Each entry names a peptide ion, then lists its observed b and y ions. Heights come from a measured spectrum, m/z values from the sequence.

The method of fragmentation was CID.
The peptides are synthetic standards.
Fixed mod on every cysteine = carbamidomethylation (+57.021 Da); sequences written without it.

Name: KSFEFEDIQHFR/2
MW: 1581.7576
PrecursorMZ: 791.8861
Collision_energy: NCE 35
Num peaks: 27
322.19 12 y(2)+
363.20 2 b(3)+
408.21 1 y(6)++
442.20 3 b(7)++
459.25 26 y(3)+
492.25 8 b(4)+
546.27 12 y(8)++
587.30 35 y(4)+
610.79 4 y(9)++
631.30 2 b(10)++
639.31 10 b(5)+
684.32 37 y(10)++
700.39 86 y(5)+
704.83 3 b(11)++
727.84 100 y(11)++
768.36 20 b(6)+
815.42 46 y(6)+
883.38 51 b(7)+
944.46 47 y(7)+
996.47 15 b(8)+
1091.53 72 y(8)+
1124.53 12 b(9)+
1220.57 23 y(9)+
1261.58 12 b(10)+
1367.64 18 y(10)+
1408.65 12 b(11)+
1454.67 20 y(11)+

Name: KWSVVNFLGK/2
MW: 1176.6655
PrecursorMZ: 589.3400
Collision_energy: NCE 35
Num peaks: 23
204.13 7 y(2)+
315.18 9 b(2)+
317.22 4 y(3)+
339.20 1 y(6)++
357.70 1 b(6)++
388.74 1 y(7)++
402.21 2 b(3)+
431.23 1 b(7)++
432.25 1 y(8)++
464.29 5 y(4)+
487.78 1 b(8)++
501.28 5 b(4)+
525.29 6 y(9)++
578.33 11 y(5)+
600.35 2 b(5)+
677.40 18 y(6)+
714.39 2 b(6)+
776.47 13 y(7)+
861.46 4 b(7)+
863.50 86 y(8)+
974.55 13 b(8)+
1031.57 8 b(9)+
1049.58 100 y(9)+

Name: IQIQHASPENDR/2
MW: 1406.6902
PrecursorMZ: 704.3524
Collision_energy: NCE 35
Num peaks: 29
242.15 18 b(2)+
290.15 1 y(2)+
346.20 1 b(6)++
355.23 10 b(3)+
359.16 1 y(6)++
404.19 9 y(3)+
438.24 1 b(8)++
463.21 17 y(8)++
483.29 7 b(4)+
527.24 2 y(9)++
533.23 3 y(4)+
559.78 2 b(10)++
583.78 49 y(10)++
617.30 1 b(11)++
620.35 32 b(5)+
630.28 57 y(5)+
647.81 9 y(11)++
691.39 46 b(6)+
717.32 63 y(6)+
778.42 35 b(7)+
788.35 77 y(7)+
875.47 2 b(8)+
925.41 100 y(8)+
1004.52 7 b(9)+
1053.47 29 y(9)+
1118.56 4 b(10)+
1166.55 23 y(10)+
1233.59 18 b(11)+
1294.61 1 y(11)+

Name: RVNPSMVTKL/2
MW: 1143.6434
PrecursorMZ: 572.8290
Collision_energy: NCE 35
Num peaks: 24
256.18 1 b(2)+
260.20 18 y(2)+
296.18 1 y(5)++
343.18 3 b(6)++
361.24 15 y(3)+
370.22 13 b(3)+
388.22 3 y(7)++
392.71 2 b(7)++
443.23 14 b(8)++
445.24 1 y(8)++
460.31 9 y(4)+
467.27 1 b(4)+
494.78 1 y(9)++
507.28 15 b(9)++
554.30 40 b(5)+
591.35 1 y(5)+
678.39 1 y(6)+
685.35 34 b(6)+
775.44 4 y(7)+
784.41 100 b(7)+
885.46 99 b(8)+
889.48 1 y(8)+
988.55 1 y(9)+
1013.56 5 b(9)+

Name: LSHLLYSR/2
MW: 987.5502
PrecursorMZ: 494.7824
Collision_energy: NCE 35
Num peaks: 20
175.12 1 y(1)+
201.12 1 b(2)+
226.14 1 b(4)++
262.15 3 y(2)+
269.65 1 y(4)++
282.68 1 b(5)++
326.19 1 y(5)++
338.18 13 b(3)+
364.21 1 b(6)++
394.72 100 y(6)++
425.21 16 y(3)+
438.24 22 y(7)++
451.27 12 b(4)+
538.30 40 y(4)+
564.35 8 b(5)+
651.38 32 y(5)+
727.41 2 b(6)+
788.44 6 y(6)+
814.45 1 b(7)+
875.47 1 y(7)+

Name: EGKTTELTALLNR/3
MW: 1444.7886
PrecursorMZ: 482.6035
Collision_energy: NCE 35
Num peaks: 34
145.08 1 y(2)++
158.09 1 b(3)++
175.12 1 y(1)+
187.07 1 b(2)+
201.63 1 y(3)++
258.17 8 y(4)++
259.13 1 b(5)++
289.16 29 y(2)+
293.69 10 y(5)++
315.17 3 b(3)+
323.66 1 b(6)++
344.21 15 y(6)++
380.20 5 b(7)++
400.75 4 y(7)++
402.25 100 y(3)+
416.21 2 b(4)+
430.72 16 b(8)++
465.27 9 y(8)++
466.24 37 b(9)++
515.33 61 y(4)+
517.26 2 b(5)+
522.78 76 b(10)++
566.32 1 y(10)++
579.32 32 b(11)++
586.37 29 y(5)+
630.37 1 y(11)++
636.35 5 b(12)++
646.30 3 b(6)+
687.41 10 y(6)+
759.39 7 b(7)+
800.50 2 y(7)+
860.44 4 b(8)+
931.47 7 b(9)+
1044.56 2 b(10)+

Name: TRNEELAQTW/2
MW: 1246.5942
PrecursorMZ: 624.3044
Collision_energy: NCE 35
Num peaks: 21
205.10 22 y(1)+
258.16 3 b(2)+
306.14 65 y(2)+
372.19 2 b(6)++
372.20 2 b(3)+
407.71 2 b(7)++
434.20 19 y(3)+
471.74 6 b(8)++
501.24 8 b(4)+
505.24 21 y(4)+
522.26 68 b(9)++
618.32 1 y(5)+
630.28 7 b(5)+
743.37 54 b(6)+
747.37 3 y(6)+
814.41 57 b(7)+
876.41 1 y(7)+
942.46 100 b(8)+
990.45 3 y(8)+
1043.51 60 b(9)+
1146.55 1 y(9)+

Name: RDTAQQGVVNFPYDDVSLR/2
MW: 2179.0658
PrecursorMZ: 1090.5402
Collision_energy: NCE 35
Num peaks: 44
373.18 2 b(3)+
375.24 4 y(3)+
444.22 3 b(4)+
474.30 97 y(4)+
478.25 1 b(9)++
535.27 1 b(10)++
556.27 2 y(9)++
572.28 11 b(5)+
589.33 100 y(5)+
608.81 1 b(11)++
613.30 1 y(10)++
657.33 1 b(12)++
662.83 1 y(11)++
700.34 7 b(6)+
704.36 4 y(6)+
712.36 1 y(12)++
757.36 4 b(7)+
796.38 1 b(14)++
856.43 12 b(8)+
867.42 2 y(7)+
903.43 1 b(16)++
904.45 3 y(16)++
946.94 1 b(17)++
955.50 16 b(9)+
964.47 24 y(8)+
1003.48 1 b(18)++
1012.49 1 y(18)++
1069.54 28 b(10)+
1111.54 13 y(9)+
1216.61 25 b(11)+
1225.58 11 y(10)+
1313.66 1 b(12)+
1324.65 8 y(11)+
1423.72 3 y(12)+
1476.72 5 b(13)+
1480.74 8 y(13)+
1591.75 83 b(14)+
1608.80 3 y(14)+
1706.78 71 b(15)+
1736.86 1 y(15)+
1805.85 4 b(16)+
1807.90 4 y(16)+
1892.88 4 b(17)+
1908.95 11 y(17)+

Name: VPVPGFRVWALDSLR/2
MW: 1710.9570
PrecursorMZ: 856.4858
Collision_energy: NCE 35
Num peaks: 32
288.20 2 y(2)+
296.20 2 b(3)+
375.24 69 y(3)+
377.22 1 b(7)++
393.25 1 b(4)+
480.27 1 y(8)++
490.26 5 y(4)+
555.32 1 b(10)++
558.32 1 y(9)++
597.34 1 b(6)+
603.35 3 y(5)+
660.36 2 y(11)++
669.37 3 b(12)++
674.38 10 y(6)+
708.89 20 y(12)++
712.89 7 b(13)++
753.44 6 b(7)+
758.43 10 y(13)++
769.43 4 b(14)++
806.95 13 y(14)++
860.46 5 y(7)+
959.53 12 y(8)+
1038.59 4 b(9)+
1109.63 4 b(10)+
1115.63 1 y(9)+
1222.71 6 b(11)+
1262.70 1 y(10)+
1319.72 3 y(11)+
1337.74 100 b(12)+
1416.77 3 y(12)+
1424.77 5 b(13)+
1537.85 12 b(14)+

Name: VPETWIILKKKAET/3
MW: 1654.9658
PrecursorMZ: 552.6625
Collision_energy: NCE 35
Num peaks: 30
197.13 2 b(2)+
249.11 1 y(2)+
288.67 1 y(5)++
320.15 1 y(3)+
326.17 2 b(3)+
409.26 2 y(7)++
427.22 1 b(4)+
448.24 1 y(4)+
465.80 3 y(8)++
522.34 7 y(9)++
540.83 27 b(9)++
576.34 3 y(5)+
604.87 1 b(10)++
613.30 1 b(5)+
615.38 5 y(10)++
665.91 20 y(11)++
668.92 2 b(11)++
704.43 3 y(6)+
704.44 3 b(12)++
726.38 3 b(6)+
730.43 53 y(12)++
768.96 19 b(13)++
778.96 100 y(13)++
817.51 2 y(7)+
839.47 1 b(7)+
930.60 1 y(8)+
952.55 1 b(8)+
1043.68 1 y(9)+
1080.65 1 b(9)+
1229.76 1 y(10)+

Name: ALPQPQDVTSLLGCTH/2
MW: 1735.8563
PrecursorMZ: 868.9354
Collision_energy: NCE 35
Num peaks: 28
257.12 1 y(2)+
410.24 8 b(4)+
417.16 2 y(3)+
474.18 22 y(4)+
494.25 4 y(9)++
587.26 18 y(5)+
635.35 3 b(6)+
664.32 26 y(12)++
700.34 6 y(6)+
728.35 6 y(13)++
750.38 4 b(7)+
787.38 15 y(7)+
833.42 16 y(15)++
849.45 16 b(8)+
888.42 17 y(8)+
950.49 6 b(9)+
987.49 14 y(9)+
1037.53 10 b(10)+
1102.52 5 y(10)+
1150.61 12 b(11)+
1230.58 2 y(11)+
1263.69 17 b(12)+
1320.72 2 b(13)+
1327.63 100 y(12)+
1455.69 1 y(13)+
1480.75 4 b(14)+
1552.74 7 y(14)+
1581.79 3 b(15)+

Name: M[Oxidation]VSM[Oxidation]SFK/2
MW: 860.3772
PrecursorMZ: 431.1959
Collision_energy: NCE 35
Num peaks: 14
147.11 3 y(1)+
247.11 17 b(2)+
264.63 1 y(4)++
294.18 5 y(2)+
308.14 1 y(5)++
334.14 3 b(3)+
357.68 3 y(6)++
381.21 7 y(3)+
481.18 1 b(4)+
528.25 6 y(4)+
568.21 1 b(5)+
615.28 100 y(5)+
714.35 7 y(6)+
715.28 5 b(6)+